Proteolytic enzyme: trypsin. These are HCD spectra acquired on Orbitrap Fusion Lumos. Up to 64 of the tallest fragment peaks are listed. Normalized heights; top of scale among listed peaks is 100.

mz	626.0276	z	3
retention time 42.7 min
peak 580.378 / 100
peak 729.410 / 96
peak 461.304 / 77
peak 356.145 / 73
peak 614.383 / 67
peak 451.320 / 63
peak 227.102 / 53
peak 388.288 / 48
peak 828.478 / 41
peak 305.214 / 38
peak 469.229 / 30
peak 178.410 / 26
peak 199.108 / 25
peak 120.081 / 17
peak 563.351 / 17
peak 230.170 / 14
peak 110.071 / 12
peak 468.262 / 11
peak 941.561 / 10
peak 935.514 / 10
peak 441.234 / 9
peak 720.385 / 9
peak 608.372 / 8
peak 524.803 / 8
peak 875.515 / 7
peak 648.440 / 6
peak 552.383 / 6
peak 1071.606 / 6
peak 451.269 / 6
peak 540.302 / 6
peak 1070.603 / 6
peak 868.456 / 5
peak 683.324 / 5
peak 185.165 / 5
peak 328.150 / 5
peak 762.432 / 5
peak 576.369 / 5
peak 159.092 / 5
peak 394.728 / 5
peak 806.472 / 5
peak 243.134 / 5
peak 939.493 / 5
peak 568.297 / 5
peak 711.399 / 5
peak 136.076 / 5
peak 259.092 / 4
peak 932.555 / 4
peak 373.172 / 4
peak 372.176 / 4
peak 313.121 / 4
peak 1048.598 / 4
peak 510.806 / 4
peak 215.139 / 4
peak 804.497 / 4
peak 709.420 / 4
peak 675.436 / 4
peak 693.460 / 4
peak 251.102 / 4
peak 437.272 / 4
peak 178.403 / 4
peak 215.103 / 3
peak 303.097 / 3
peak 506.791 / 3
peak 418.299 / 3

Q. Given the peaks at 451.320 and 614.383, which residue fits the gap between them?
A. Difference 163.063, in line with tyrosine (Y) (residue mass 163.063).

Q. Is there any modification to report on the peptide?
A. Yes, the peptide bears a TMTpro tag on K2 and a TMTpro tag on K10.

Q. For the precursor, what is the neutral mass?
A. Neutral mass = 3 × (m/z − 1.00728) = 1875.061 Da.

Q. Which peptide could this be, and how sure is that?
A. FK[TMTpro]PEELVDYK[TMTpro] - 99%

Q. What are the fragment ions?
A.
451.320 y1
614.383 y2
729.410 y3
828.478 y4
941.561 y5
1070.603 y6
580.378 b2
806.472 b4
935.514 b5
468.262 b5 2+
1048.598 b6
524.803 b6 2+
711.399 y3-H2O
563.351 b2-NH3
552.383 a2
199.108 internal-PE-CO
215.103 internal-VD
215.139 internal-EL-CO
227.102 internal-PE
243.134 internal-EL
259.092 internal-EE
356.145 internal-PEE
372.176 internal-EEL
469.229 internal-PEEL
568.297 internal-PEELV
683.324 internal-PEELVD
120.081 imm F
136.076 imm Y
305.214 intact tag
1071.606 y6 13C

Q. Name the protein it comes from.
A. Putative nucleoside diphosphate kinase (NME2P1, O60361), residues 119 to 128 (other genes whose proteins hold it: 1).

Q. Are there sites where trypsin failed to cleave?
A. No, none.

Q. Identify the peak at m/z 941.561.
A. m/z 941.561 is labelled y5, which refers to the last 5 residues (LVDYK), charge 1+.